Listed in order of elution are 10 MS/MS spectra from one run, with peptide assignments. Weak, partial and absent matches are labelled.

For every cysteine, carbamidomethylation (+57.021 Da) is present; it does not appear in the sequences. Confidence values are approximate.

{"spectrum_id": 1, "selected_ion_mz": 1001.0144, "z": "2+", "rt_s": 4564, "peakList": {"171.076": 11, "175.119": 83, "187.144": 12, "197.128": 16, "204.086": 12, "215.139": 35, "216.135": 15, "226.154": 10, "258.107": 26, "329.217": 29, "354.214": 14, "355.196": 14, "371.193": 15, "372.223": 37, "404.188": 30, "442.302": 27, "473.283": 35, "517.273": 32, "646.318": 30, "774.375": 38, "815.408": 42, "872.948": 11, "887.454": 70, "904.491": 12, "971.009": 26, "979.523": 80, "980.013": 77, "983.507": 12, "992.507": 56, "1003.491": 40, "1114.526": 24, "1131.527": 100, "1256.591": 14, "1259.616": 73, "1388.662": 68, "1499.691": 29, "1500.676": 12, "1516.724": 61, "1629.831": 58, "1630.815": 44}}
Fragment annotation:
y9	1131.527
y1	175.119
y10	1259.616
y7	887.454
y11	1388.662
y12	1516.724
parent-NH3++	992.507
y13++	815.408
y6	774.375
b3	372.223
b2	215.139
y4	517.273
y3	404.188
y5	646.318
y12-NH3	1499.691
int. QE	258.107
b2-H2O	197.128
int. LQE	371.193
b3-H2O	354.214
b3-NH3	355.196
a2	187.144
Proposed sequence: ITR(+0.98)LQEKEDLQELNDR
Probability correct: 99%
PTMs: citrullination on R3 | Error: -1.6 ppm | Protein: Prelamin-A/C (LMNA, P02545) | Species: Homo sapiens | Order taken from the database: I1-T2, E8-D9, N14-D15

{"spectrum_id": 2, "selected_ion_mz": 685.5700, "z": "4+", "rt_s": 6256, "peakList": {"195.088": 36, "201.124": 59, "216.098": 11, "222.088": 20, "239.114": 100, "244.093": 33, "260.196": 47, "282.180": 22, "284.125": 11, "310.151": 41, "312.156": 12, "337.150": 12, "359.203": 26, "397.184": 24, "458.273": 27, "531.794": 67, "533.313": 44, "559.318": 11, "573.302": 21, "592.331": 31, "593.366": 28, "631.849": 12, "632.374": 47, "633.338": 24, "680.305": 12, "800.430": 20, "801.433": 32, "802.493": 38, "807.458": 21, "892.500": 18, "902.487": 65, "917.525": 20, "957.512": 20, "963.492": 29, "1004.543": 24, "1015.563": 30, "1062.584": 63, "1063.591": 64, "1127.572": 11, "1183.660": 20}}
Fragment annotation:
b2	239.114
y5	632.374
y2	260.196
y4	533.313
b3	310.151
y7	802.493
y9	1004.543
b4	397.184
y8	917.525
b7	680.305
int. PAD	284.125
Proposed sequence: THASPADLCHYHSQESDGLVCLLK picked at isotope +1
Probability correct: 50%
Next best: THASPADLCHYHSQ(+0.98)ESDGLVCLLK - 35%
Protein: Tyrosine-protein kinase SYK (SYK, P43405) | Species: Homo sapiens

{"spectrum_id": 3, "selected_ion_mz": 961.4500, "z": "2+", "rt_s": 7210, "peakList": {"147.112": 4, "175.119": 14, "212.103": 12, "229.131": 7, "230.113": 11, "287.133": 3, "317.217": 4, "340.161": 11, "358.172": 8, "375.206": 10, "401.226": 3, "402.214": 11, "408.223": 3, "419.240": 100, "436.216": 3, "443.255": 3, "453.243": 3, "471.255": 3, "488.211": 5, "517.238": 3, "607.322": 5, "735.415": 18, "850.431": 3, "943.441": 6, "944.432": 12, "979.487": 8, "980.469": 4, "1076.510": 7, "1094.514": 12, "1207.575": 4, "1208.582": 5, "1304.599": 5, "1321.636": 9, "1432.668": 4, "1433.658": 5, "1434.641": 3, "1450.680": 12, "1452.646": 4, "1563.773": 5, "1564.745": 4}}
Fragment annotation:
y6	735.415
y9	1094.514
y12	1450.680
b3-H2O	212.103
b4-H2O	340.161
b3	230.113
y11	1321.636
b4	358.172
y8	979.487
y9-H2O	1076.510
y12-NH3	1433.658
y13	1563.773
y11-NH3	1304.599
y10 iso1	1208.582
y12-H2O	1432.668
y1	147.112
y3	317.217
y10	1207.575
int. GTQ	287.133
b5-H2O	453.243
y7	850.431
b5	471.255
Proposed sequence: AGTQIENIDEDFRDGLK picked at isotope +1
Probability correct: 90%
PTMs: none | Protein: Alpha-actinin-4 (ACTN4, O43707) | Species: Homo sapiens | Order taken from the database: A1-T3, F12-D14, G15-L16

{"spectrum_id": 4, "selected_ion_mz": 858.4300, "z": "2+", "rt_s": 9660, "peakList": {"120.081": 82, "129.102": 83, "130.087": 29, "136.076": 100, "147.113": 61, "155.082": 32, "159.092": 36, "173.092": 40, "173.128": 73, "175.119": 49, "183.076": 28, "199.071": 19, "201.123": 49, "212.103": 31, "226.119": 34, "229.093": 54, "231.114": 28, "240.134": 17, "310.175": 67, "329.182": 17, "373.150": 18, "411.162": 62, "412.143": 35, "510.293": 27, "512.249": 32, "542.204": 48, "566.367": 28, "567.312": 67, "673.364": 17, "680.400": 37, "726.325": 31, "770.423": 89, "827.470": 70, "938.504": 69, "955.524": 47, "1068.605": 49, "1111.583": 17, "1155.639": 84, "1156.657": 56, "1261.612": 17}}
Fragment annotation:
imm. Y	136.076
y10	1155.639
y1-H2O	129.102
imm. F	120.081
int. SI-CO	173.128
y7	827.470
y8-NH3	938.504
y2	310.175
y5	567.312
b5-H2O	411.162
y1	147.113
int. GGN	229.093
y9	1068.605
int. SI	201.123
b6-H2O	542.204
y8	955.524
a2	173.092
y6	680.400
b5-NH3	412.143
y1-NH3	130.087
b2-H2O	183.076
y4	510.293
int. SIQ	329.182
Proposed sequence: EAGGNMSIQFLGTVYK picked at isotope +1
Probability correct: 90%
PTMs: none | Protein: Propionyl-CoA carboxylase alpha chain, mitochondrial (PCCA, P05165) | Species: Homo sapiens | Order taken from the database: E1-M6, T13-V14

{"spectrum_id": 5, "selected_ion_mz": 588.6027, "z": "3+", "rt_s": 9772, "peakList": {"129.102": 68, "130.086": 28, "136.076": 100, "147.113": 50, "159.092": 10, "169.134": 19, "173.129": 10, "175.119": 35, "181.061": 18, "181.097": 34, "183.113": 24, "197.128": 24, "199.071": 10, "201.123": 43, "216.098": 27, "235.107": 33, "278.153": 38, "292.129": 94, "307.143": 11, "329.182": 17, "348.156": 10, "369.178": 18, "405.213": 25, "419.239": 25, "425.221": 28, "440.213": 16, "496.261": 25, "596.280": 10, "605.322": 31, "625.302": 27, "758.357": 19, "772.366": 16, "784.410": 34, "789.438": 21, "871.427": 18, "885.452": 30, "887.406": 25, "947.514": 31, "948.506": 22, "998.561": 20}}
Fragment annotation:
imm. Y	136.076
b2	292.129
y1-H2O	129.102
y1	147.113
y2	278.153
y1-NH3	130.086
y3	425.221
y5	625.302
y4	496.261
y7	887.406
b3	405.213
int. LQS	329.182
y6	772.366
int. FEA	348.156
Proposed sequence: YQLQSQEN(+0.98)FEAFMK
Probability correct: 75%
Next best: YQLQSQ(+0.98)ENFEAFMK - 15%; YQLQ(+0.98)SQENFEAFMK - 10%
Protein: Fatty acid-binding protein, liver (FABP1, P07148) | Species: Homo sapiens
Further peaks fit a co-eluting peptide: EVSAAIWPFR/2 at m/z 588.32, with y1 175.119, y3 419.239, y4 605.322, y6 789.438, y8 947.514

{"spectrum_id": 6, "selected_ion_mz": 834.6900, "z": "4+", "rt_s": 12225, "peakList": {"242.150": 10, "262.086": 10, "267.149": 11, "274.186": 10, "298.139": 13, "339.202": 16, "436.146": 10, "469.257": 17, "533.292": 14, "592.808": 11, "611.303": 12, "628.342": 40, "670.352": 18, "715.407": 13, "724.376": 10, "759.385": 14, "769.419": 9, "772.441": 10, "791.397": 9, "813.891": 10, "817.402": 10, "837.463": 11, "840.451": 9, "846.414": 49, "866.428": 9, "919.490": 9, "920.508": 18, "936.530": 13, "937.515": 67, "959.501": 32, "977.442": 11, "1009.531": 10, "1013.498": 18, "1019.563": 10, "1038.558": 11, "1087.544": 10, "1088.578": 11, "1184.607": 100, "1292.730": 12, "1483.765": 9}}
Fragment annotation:
y10	1184.607
y7	846.414
y5	628.342
y8	959.501
int. LPQ	339.202
y6	759.385
y10++	592.808
y9	1087.544
b2	262.086
b16++	813.891
y2	274.186
int. QI	242.150
Proposed sequence: CTATNAAGTTQSHVLLLVQALPQISMPQEVR picked at isotope +1
Probability correct: 90%
PTMs: only the fixed ones | Protein: Basement membrane-specific heparan sulfate proteoglycan core protein (HSPG2, P98160) | Species: Homo sapiens | Order taken from the database: C1-T2, A3-L16, L17-L21, P27-E29, V30-R31

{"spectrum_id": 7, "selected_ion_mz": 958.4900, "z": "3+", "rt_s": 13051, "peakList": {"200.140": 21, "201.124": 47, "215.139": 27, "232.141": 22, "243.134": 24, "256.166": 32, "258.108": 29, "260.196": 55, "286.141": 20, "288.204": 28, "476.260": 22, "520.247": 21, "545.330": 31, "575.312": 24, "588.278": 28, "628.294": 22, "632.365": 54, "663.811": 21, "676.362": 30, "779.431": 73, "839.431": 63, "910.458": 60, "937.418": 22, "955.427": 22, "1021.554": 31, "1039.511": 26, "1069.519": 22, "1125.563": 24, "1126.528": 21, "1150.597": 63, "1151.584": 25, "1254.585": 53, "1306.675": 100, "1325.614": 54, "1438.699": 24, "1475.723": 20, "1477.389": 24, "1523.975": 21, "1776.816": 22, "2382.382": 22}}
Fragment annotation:
y12	1306.675
y7	779.431
y10	1150.597
y2	260.196
y6	632.365
b12	1325.614
b11	1254.585
b2	201.124
y5	545.330
y9	1021.554
int. GEA	258.108
b5	588.278
int. TL	215.139
int. EL	243.134
b13	1438.699
b8-H2O	937.418
b8	955.427
int. GVE	286.141
Proposed sequence: SISHYHETLGEALQGVELEFSGLDIK picked at isotope +1
Probability correct: 90%
PTMs: none | Protein: Transmembrane 9 superfamily member 3 (TM9SF3, Q9HD45) | Species: Homo sapiens | Order taken from the database: S1-I2, S3-Y5, H6-T8, L9-E11, G15-V16, L18-E19, G22-D24, I25-K26

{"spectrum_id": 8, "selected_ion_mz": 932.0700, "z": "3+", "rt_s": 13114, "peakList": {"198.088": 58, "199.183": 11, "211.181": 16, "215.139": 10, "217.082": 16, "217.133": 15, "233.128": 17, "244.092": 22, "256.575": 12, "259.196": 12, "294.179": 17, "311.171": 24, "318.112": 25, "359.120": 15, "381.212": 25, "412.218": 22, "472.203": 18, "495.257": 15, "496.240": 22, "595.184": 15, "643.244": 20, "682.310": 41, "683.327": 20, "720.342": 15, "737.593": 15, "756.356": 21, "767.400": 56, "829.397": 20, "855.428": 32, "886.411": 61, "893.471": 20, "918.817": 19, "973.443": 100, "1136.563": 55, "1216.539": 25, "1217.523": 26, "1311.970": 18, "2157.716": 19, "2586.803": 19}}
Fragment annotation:
y8	973.443
y7	886.411
y5	682.310
y10	1216.539
y3	381.212
b3	318.112
y4	496.240
y6	829.397
b6-NH3	643.244
int. NEDL	472.203
y2	294.179
int. NED	359.120
Proposed sequence: ADMVNEDLLSDGTSENESGFWDSFK picked at isotope +1
Probability correct: 85%
Next best: something unlisted - 15%
PTMs: none | Protein: UDP-glucose:glycoprotein glucosyltransferase 1 (UGGT1, Q9NYU2) | Species: Homo sapiens | Order taken from the database: A1-M3, V4-E15, N16-E17, F24-K25

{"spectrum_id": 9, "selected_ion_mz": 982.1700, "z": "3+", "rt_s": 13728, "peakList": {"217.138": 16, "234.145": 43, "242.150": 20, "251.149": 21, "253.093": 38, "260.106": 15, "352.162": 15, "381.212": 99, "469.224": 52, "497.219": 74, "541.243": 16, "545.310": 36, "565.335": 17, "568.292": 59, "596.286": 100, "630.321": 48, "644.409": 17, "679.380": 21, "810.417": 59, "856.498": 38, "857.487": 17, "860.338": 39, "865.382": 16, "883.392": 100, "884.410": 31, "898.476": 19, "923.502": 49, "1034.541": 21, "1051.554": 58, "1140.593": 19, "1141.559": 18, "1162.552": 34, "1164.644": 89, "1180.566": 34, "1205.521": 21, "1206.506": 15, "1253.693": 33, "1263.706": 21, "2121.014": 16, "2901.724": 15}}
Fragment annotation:
b8	883.392
b5	596.286
y3	381.212
y10	1164.644
b4	497.219
y7	810.417
a5	568.292
y9	1051.554
a4	469.224
y8	923.502
y2	234.145
int. DH	253.093
b11-H2O	1162.552
b11	1180.566
y6	679.380
y9-NH3	1034.541
y11	1263.706
int. IQ	242.150
y5	565.335
b8-H2O	865.382
a2	217.138
int. DHV	352.162
Proposed sequence: LMDHVGTEPSIKEDQVIQLMNAIFSK picked at isotope +1
Probability correct: 85%
Next best: something unlisted - 15%
PTMs: none | Protein: Dolichyl-diphosphooligosaccharide--protein glycosyltransferase subunit 2 (RPN2, P04844) | Species: Homo sapiens | Order taken from the database: L1-H4, G6-E8, P9-I11, K12-Q15, A22-I23, S25-K26

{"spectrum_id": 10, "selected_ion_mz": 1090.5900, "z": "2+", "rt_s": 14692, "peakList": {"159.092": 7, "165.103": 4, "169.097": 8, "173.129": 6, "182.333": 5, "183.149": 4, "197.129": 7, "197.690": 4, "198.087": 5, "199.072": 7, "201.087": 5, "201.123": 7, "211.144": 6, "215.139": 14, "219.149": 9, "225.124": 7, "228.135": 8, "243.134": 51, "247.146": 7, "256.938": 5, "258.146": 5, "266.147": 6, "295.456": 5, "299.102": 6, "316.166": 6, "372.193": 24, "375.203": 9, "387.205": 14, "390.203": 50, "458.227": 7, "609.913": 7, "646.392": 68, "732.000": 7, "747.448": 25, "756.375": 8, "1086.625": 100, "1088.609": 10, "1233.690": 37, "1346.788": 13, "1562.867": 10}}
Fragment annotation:
y10	1086.625
y6	646.392
b2	243.134
b3	390.203
y11	1233.690
y7	747.448
b3-H2O	372.193
a2	215.139
int. PAFA	387.205
y12	1346.788
y14	1562.867
int. FV-CO	219.149
int. FVQ	375.203
int. PA	169.097
int. VQ	228.135
int. FV	247.146
int. QSEI	458.227
b2-H2O	225.124
int. PAF	316.166
int. PL	211.144
int. PL-CO	183.149
Proposed sequence: ELFVQSEIFPLETPAFAIK picked at isotope +1
Probability correct: 90%
PTMs: none | Protein: GMP synthase [glutamine-hydrolyzing] (GMPS, P49915) | Species: Homo sapiens | Order taken from the database: E1-L2, V4-Q5, S6-E7, P10-E12, P14-K19

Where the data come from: The biological material was derived from Homo sapiens. Digestion: trypsin. Ions fragmented via HCD.